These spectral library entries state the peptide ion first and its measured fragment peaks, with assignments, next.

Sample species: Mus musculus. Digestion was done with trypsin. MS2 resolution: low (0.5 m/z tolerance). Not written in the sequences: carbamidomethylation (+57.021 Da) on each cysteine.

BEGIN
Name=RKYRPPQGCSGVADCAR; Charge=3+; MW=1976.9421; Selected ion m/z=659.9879
# peak_mz|I(rel)|Annotation
112.08|14.1|
129.09|26.5|a1
175.13|22.7|y1
302.24|13.6|
399.60|13.2|
406.19|42.2|y3
407.23|16.7|
415.23|14.2|
448.44|13.0|b3
463.63|12.4|
486.33|17.9|
502.62|14.8|
506.94|13.3|
513.78|12.7|
524.63|16.4|
531.14|12.7|
532.37|13.2|
540.21|13.6|
541.30|12.4|
548.85|14.8|
550.62|12.8|
552.31|12.9|
556.44|14.8|
562.32|12.3|
564.08|16.5|
570.30|15.5|
582.04|17.4|
585.11|16.2|
588.78|20.7|
602.26|23.8|
606.79|16.3|
608.79|16.1|
611.22|13.7|
614.05|13.7|
624.80|12.9|
627.69|18.0|
628.68|15.1|
630.54|14.5|
636.59|12.1|
640.12|14.7|
642.35|40.1|
644.34|14.7|b11^2
648.57|22.9|
651.43|21.4|
654.64|100.0|
679.82|17.7|
688.10|17.8|y13^2
693.77|17.4|b12^2
694.63|18.1|
729.54|12.2|b13^2
730.78|14.7|
778.51|15.9|
787.09|61.5|b14^2
787.92|20.9|
798.35|13.0|b6
828.35|15.6|
829.44|21.2|
847.53|22.1|y15^2
888.88|16.4|
911.92|37.8|y16^2
926.51|16.6|b7
927.45|14.1|
960.23|18.3|
961.01|20.3|
END
Confidence in the match: almost certain, 99%

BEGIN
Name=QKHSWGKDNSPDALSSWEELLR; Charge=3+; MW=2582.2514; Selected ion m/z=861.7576
# peak_mz|I(rel)|Annotation
110.10|42.2|immonium H
120.13|19.7|
129.13|62.8|b2^2
130.13|28.5|
136.03|21.6|
159.09|30.4|immonium W
175.13|33.3|y1
183.12|16.1|
185.08|21.3|
213.15|25.5|
225.09|20.3|
226.15|19.0|
231.12|32.4|
239.15|48.7|b2-H2O
240.13|34.1|
257.11|14.8|b2
284.14|30.5|
300.09|14.1|
359.14|17.9|
401.27|16.8|y3
530.29|27.4|y4
552.59|15.5|
558.35|18.4|
567.49|16.9|
602.45|20.5|y10^2
610.30|14.5|
615.46|18.2|
624.44|16.5|b11-H2O^2
649.37|14.6|b5-H2O
650.30|16.3|b5-NH3
653.19|14.7|
659.32|39.7|y5
660.27|27.5|
665.25|14.0|
673.53|18.4|
674.39|14.0|
676.42|15.0|
677.35|23.0|
701.46|19.6|
709.28|20.7|
715.31|15.4|
717.65|30.3|
740.52|14.5|
741.37|15.2|
774.67|18.9|
785.37|18.5|
845.51|34.4|y6
846.48|23.2|y6 isotope
856.70|16.1|
898.57|15.6|
899.43|20.3|
930.79|17.0|y16^2
932.49|50.2|y7
933.52|31.8|y7 isotope
1003.87|15.6|
1019.53|100.0|y8
1020.53|71.7|y8 isotope
1021.44|25.2|
1132.60|33.5|y9
1133.55|30.7|
1134.51|15.4|
1203.66|19.3|y10
1204.70|21.3|
1416.70|15.0|
END
Confidence in the match: almost certain, 99%

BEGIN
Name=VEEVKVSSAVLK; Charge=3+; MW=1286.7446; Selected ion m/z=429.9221
# peak_mz|I(rel)|Annotation
102.05|19.4|
120.09|8.8|
129.07|100.0|y1-H2O
130.06|35.5|
147.09|32.5|y1
159.03|10.2|
173.11|11.2|
175.10|11.6|
183.13|17.4|
185.10|8.6|
197.13|10.8|
201.12|67.5|a2
202.13|14.5|
213.15|9.4|
215.14|15.4|
228.13|16.0|
229.13|27.0|b2
230.12|13.9|
231.18|10.6|
241.12|8.5|
242.16|10.3|y2-H2O
258.10|8.0|
259.09|15.9|
260.17|27.5|y2
327.26|13.4|
341.06|7.8|b3-NH3
342.04|19.9|
343.16|14.3|
345.17|19.4|
358.14|9.8|b3
359.10|20.2|
360.00|50.1|
367.27|11.2|
407.94|8.0|
409.11|9.2|
412.22|10.6|
416.39|20.9|y8^2
426.20|11.6|
433.30|8.3|
442.01|17.8|
473.28|18.6|
498.58|12.1|
517.24|9.6|y5
521.47|7.6|y10-H2O^2
545.48|10.4|
553.37|12.1|
554.19|11.7|
570.40|68.5|
571.38|16.0|
572.44|13.5|
573.37|9.1|
574.35|8.2|
586.32|9.6|
604.46|22.0|y6
605.38|9.3|y6 isotope
653.40|16.3|
685.43|8.0|
703.45|25.0|y7
704.37|9.3|y7 isotope
767.41|10.1|
831.54|19.8|y8
832.52|7.6|y8 isotope
882.51|14.1|
883.42|7.4|
END
Confidence in the match: almost certain, 99%